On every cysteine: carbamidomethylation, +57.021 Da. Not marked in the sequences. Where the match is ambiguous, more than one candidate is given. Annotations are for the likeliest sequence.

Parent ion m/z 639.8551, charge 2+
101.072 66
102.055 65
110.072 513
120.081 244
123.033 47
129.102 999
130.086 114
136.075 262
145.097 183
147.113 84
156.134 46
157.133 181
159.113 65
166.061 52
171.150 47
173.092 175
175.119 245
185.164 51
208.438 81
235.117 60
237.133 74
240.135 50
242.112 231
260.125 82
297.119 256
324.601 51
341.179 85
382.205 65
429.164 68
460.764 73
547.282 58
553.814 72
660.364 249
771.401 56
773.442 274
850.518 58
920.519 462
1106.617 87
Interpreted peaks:
| m/z | ion |
|---|---|
| 175.119 | y1 |
| 547.282 | y4 |
| 660.364 | y5 |
| 773.442 | y6 |
| 920.519 | y7 |
| 460.764 | y7^2 |
| 1106.617 | y9 |
| 553.814 | y9^2 |
| 173.092 | b2 |
| 260.125 | b3 |
| 242.112 | b3-18 |
| 341.179 | b4-18 |
| 145.097 | a2 |
| 102.055 | immonium E |
| 120.081 | immonium F |
Top hit: TASVFLLEKDR (99%)
Modified residues: none; Molecular formula: C57H95N15O18; Calculated monoisotopic mass: 1277.6980 Da; Precursor error: -1.8 ppm; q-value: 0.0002; Protein: THO complex subunit 3 (THOC3, Q96J01); Location: 78-88; Measured neutral mass: 1277.696 Da; Order taken from the database: T1-A2, E8-D10

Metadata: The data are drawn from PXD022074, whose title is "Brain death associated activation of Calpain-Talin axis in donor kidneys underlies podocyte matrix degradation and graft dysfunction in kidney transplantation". The material is from Homo sapiens. Digestion was done with trypsin. The peptides were measured on Q Exactive HF.